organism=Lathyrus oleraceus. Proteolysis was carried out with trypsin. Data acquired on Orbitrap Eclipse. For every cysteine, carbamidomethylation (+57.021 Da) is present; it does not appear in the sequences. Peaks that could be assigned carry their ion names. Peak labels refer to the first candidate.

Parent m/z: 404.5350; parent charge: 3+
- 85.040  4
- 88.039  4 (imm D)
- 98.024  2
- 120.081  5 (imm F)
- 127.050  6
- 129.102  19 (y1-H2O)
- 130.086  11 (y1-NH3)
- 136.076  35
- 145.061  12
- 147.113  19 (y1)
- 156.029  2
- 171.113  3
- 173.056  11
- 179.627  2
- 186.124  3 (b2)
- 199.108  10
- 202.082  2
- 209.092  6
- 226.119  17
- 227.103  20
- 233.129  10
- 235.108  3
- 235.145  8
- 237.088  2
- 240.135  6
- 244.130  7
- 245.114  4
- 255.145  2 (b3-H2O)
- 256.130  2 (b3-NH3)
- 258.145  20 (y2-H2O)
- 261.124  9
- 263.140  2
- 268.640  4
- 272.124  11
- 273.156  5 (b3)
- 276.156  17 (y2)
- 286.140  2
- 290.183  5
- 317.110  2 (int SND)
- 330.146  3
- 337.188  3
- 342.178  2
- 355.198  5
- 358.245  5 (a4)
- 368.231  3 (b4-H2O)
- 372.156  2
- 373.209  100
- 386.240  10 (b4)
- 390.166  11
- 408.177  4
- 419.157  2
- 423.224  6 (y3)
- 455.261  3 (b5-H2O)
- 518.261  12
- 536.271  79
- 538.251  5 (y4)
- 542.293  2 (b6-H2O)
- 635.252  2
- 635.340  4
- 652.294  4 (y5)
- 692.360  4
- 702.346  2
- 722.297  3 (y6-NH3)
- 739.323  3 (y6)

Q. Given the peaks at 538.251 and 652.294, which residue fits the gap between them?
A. The difference is 114.043, which corresponds to asparagine (N), residue mass 114.043.

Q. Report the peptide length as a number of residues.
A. The peptide has 11 residues.

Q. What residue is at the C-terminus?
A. It is lysine (K).

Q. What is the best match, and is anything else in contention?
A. KGSISSNDFEK
Probability: 0.99
Probably co-isolated: DGVYPEK [z=2] - b2 173.056, b3 272.124, y3 373.209, y4 536.271, y5 635.340, y6 692.360